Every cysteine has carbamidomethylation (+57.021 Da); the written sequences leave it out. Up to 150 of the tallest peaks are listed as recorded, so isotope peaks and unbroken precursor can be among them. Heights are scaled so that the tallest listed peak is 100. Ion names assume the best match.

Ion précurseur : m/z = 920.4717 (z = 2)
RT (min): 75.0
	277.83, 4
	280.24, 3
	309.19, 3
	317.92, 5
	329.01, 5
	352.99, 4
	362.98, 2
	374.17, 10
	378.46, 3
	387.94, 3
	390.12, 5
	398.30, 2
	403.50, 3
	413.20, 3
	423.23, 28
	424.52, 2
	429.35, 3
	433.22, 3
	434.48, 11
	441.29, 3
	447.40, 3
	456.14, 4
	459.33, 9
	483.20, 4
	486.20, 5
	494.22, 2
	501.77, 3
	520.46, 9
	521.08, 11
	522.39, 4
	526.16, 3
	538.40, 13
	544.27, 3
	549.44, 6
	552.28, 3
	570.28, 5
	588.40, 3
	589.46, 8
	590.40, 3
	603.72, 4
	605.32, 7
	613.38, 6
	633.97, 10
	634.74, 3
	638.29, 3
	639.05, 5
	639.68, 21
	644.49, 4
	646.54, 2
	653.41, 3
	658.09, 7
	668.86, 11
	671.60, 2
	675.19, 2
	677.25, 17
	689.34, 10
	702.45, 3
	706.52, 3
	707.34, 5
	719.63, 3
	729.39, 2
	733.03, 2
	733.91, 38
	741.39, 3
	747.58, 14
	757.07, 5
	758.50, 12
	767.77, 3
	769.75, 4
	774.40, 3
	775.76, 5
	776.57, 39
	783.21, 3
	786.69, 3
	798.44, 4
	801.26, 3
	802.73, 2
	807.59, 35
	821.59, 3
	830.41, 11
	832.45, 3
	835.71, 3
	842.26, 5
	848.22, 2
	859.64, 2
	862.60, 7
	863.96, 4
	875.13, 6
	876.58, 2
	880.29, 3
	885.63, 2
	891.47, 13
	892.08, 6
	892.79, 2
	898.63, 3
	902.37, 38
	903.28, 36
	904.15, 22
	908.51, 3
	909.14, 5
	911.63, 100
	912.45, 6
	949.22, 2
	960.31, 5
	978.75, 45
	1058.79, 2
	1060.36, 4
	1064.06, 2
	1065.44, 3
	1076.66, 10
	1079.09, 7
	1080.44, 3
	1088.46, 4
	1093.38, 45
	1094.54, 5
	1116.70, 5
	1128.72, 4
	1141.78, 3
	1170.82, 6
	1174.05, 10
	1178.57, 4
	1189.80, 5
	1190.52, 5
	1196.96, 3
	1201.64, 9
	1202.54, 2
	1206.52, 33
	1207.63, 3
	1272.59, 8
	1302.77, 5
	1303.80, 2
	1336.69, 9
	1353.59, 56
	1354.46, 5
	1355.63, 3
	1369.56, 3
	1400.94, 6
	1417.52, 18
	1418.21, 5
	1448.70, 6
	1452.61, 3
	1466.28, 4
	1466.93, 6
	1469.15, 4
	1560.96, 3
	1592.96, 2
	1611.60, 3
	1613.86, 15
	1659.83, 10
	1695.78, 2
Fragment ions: 309.19 y2; 374.17 b3; 423.23 y3; 459.33 a4; 520.46 y4-H2O; 538.40 y4; 677.25 y11^2+; 719.63 a6; 733.91 y12^2+; 747.58 b6; 758.50 y6-H2O; 776.57 y6; 807.59 y13^2+; 830.41 b14^2+; 862.60 b7; 891.47 y7; 911.63 parent-H2O^2+; 978.75 y8; 1093.38 y9; 1094.54 y9 13C; 1201.64 b10; 1202.54 b10 13C; 1206.52 y10; 1207.63 y10 13C; 1302.77 b11; 1303.80 b11 13C; 1336.69 y11-NH3; 1353.59 y11; 1354.46 y11 13C; 1417.52 b12; 1448.70 y12-H2O; 1613.86 y13; 1659.83 b14
Match: ILFIFIDSDHTDNQR[+6.0201] [0.99]
Mass error: +1.6 ppm; Matched intensity: 52%; Bonds covered: 13 of 14; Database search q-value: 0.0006; Protein's organism: Mus musculus; Observed mass: 1838.929 Da

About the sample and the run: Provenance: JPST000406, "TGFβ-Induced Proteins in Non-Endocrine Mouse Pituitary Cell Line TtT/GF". Sample source (organism): Mus musculus. Protein digestion was performed with trypsin. The mass spectrometer was LTQ Orbitrap. Low-resolution MS/MS; allow 0.5 m/z on fragment masses.